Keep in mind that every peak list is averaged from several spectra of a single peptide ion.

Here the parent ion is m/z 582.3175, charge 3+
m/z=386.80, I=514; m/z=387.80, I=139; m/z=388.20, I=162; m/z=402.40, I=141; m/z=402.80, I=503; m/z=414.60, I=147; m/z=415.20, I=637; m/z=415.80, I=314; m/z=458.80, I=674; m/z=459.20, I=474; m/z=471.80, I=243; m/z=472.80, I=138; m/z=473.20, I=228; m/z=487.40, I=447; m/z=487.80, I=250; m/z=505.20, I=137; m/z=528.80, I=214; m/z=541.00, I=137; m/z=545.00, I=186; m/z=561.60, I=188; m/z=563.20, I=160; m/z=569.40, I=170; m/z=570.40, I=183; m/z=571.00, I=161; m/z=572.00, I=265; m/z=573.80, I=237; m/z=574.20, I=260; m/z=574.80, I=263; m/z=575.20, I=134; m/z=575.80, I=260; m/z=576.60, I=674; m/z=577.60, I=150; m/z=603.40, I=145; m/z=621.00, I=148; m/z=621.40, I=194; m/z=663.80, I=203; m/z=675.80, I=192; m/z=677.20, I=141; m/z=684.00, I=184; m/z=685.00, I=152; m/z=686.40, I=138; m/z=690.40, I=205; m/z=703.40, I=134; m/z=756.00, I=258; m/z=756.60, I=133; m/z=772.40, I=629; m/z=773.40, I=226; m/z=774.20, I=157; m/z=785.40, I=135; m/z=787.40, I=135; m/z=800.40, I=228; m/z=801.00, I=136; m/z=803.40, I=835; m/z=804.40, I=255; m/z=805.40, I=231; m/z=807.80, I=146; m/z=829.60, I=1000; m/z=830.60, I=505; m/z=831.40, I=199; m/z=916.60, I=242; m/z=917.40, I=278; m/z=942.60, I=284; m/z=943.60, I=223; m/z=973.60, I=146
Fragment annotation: {"386.80": "y6²⁺", "402.40": "b8²⁺", "415.20": "y7²⁺", "458.80": "b9²⁺", "471.80": "y8²⁺", "487.40": "b10²⁺", "505.20": "b5", "576.60": "precursor-H2O³⁺", "621.00": "y11²⁺", "690.40": "b7", "756.00": "y14²⁺", "772.40": "y6", "773.40": "y6 iso1", "803.40": "b8", "804.40": "b8 iso1", "829.60": "y7 or y15²⁺", "916.60": "b9", "942.60": "y8", "973.60": "b10"}
Rank 1: SFAAQANIIGPWIQTK (0.99)
Modified residues: none
Monoisotopic mass: 1743.9308 Da
Intensity explained: 45%
Backbone bonds with an ion: 6 of 15
Stretches of unproven order: S1-F2, A3-Q5, A6-N7, P11-K16

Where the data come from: Sample source (organism): Danio rerio. How were the ions fragmented? By CID. Fragments were measured at unit resolution, so match them within 0.5 m/z.